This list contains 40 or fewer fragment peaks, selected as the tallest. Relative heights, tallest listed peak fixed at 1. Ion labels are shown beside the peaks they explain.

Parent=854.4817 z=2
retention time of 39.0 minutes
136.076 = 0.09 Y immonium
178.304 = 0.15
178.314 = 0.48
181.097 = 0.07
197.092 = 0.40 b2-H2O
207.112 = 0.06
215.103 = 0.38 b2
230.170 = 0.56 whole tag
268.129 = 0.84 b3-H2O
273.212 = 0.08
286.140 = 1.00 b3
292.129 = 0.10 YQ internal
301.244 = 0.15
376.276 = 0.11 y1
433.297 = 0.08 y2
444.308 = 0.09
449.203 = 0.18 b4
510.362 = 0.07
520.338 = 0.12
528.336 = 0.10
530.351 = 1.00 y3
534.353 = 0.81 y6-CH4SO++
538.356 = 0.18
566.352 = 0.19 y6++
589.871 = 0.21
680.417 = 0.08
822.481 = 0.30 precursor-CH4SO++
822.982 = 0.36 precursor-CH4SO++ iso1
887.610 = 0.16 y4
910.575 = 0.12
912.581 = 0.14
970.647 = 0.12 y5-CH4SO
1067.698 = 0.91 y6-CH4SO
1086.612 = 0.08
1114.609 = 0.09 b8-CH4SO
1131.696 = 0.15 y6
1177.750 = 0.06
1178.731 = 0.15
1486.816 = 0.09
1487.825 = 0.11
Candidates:
1. (ac)-ATAYQPM(ox)K(tmt)PGK(tmt), 0.99
Modified residues: acetylation on the N-terminus, oxidation on M7, a TMT 6/10/11-plex tag on K8 and a TMT 6/10/11-plex tag on K11 | Calculated mass: 1706.9431 Da | Share of listed intensity explained: 75% | Cleavages seen: 8 of 10

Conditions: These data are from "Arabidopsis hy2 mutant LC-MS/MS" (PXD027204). The sample derives from Arabidopsis thaliana. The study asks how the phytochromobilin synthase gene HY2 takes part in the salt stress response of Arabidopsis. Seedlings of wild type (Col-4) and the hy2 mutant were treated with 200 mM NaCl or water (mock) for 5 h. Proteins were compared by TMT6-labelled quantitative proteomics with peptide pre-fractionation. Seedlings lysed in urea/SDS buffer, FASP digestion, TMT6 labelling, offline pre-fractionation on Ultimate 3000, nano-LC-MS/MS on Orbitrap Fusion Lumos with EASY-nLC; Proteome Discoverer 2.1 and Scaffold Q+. Recorded for this sample: strain: Col-4; material: seedlings; genotype: wild type; medium: half-strength Murashige and Skoog, 1% sucrose, agar; fraction: 5. Digestion protease: trypsin. Data were collected with HCD fragmentation on Orbitrap Fusion Lumos.